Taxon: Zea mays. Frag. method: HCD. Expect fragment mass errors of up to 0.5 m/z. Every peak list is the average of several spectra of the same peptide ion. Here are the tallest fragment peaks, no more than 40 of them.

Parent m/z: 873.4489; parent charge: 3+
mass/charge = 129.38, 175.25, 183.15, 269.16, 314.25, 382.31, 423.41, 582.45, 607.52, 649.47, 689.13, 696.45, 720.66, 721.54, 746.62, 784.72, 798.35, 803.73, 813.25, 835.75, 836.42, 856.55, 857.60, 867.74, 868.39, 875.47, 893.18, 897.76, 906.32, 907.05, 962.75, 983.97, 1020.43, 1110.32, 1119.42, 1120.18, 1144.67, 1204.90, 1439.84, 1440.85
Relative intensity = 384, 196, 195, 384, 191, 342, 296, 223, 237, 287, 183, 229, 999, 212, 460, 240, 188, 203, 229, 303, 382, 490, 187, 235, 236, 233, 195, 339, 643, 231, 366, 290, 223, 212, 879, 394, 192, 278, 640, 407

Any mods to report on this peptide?
No, none.

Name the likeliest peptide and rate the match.
LPGNPTDIGEGKPENQNHAIIFTR (very high)

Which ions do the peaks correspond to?
y12²⁺ or y6 = 720.66, y20²⁺ = 1119.42, y16²⁺ = 906.32, y12 = 1439.84, y20³⁺ = 746.62, y12+i = 1440.85, y17²⁺ = 962.75, b4 = 382.31, y23³⁺ = 835.75, y3 = 423.41, y5 = 649.47, y22²⁺ = 1204.90, y13²⁺ or y21³⁺ = 784.72, y10²⁺ = 607.52, parent-H2O³⁺ = 867.74, y14²⁺ = 813.25, y18²⁺ = 1020.43, y20-H2O²⁺ = 1110.32, y22³⁺ = 803.73, y1 = 175.25, a2 = 183.15, y7 = 857.60

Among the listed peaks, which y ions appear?
y1, y3, y5, y7, y10, y12, y14, y16, y17, y18, y20, y22 and y23.

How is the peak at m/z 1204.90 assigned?
m/z 1204.90 = y22²⁺; the last 22 residues (GNPTDIGEGKPENQNHAIIFTR), charge 2+.

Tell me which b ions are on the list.
b4.